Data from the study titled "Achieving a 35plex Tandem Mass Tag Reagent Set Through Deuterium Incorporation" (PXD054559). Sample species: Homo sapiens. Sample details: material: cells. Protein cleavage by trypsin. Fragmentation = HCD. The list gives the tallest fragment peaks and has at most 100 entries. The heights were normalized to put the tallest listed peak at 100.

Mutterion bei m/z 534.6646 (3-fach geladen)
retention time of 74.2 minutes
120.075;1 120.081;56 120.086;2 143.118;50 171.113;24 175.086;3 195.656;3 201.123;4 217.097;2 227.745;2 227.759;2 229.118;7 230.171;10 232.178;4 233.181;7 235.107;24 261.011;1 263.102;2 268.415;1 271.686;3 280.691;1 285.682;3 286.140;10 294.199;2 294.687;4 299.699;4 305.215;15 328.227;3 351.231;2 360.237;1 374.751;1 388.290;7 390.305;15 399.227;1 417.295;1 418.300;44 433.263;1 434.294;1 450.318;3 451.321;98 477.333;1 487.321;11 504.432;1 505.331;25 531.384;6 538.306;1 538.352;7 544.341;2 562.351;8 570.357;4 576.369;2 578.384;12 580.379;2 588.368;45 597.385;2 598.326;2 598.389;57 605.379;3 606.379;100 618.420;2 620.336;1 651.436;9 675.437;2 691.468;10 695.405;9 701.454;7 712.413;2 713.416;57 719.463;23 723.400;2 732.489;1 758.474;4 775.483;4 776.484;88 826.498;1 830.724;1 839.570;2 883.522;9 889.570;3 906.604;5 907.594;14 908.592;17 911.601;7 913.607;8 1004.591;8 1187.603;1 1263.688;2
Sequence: (tmtpro)-ISTIGIDFK(tmtpro)
Conf.: very strong, 99%
Could also be: none close
Modified residues: a TMTpro tag on the N-terminus and a TMTpro tag on K9 | Formula: C62[13C]14H126N12[15N]4O20 | Calculated monoisotopic mass: 1600.9685 Da | Precursor error: +2.1 ppm | Share of listed intensity explained: 81% | Bond coverage: 8 of 8 | Observed mass: 1600.972 Da
Fragment annotation: 451.32 is y(1) +K(tmtpro); 598.39 is y(2) +F; 299.70 is y(2) 2+; 713.42 is y(3) +D; 826.50 is y(4) +I; 883.52 is y(5) +G; 418.30 is b(1) +(tmtpro)-I; 505.33 is b(2) +S; 606.38 is b(3) +T; 719.46 is b(4) +I; 776.48 is b(5) +G; 889.57 is b(6) +I; 1004.59 is b(7) +D; 434.29 is y(1)-NH3; 580.38 is y(2)-H2O; 695.41 is y(3)-H2O; 433.26 is y(5)-H2O 2+; 487.32 is b(2)-H2O; 588.37 is b(3)-H2O; 701.45 is b(4)-H2O; 758.47 is b(5)-H2O; 390.31 is a(1); 477.33 is a(2); 578.38 is a(3); 691.47 is a(4); 143.12 is int(IG-CO); 171.11 is int(IG); 201.12 is int(ID-CO); 229.12 is int(ID); 235.11 is int(DF-CO); 263.10 is int(DF); 286.14 is int(GID); 399.23 is int(IGID); 120.08 is imm. F; 305.22 is tag ion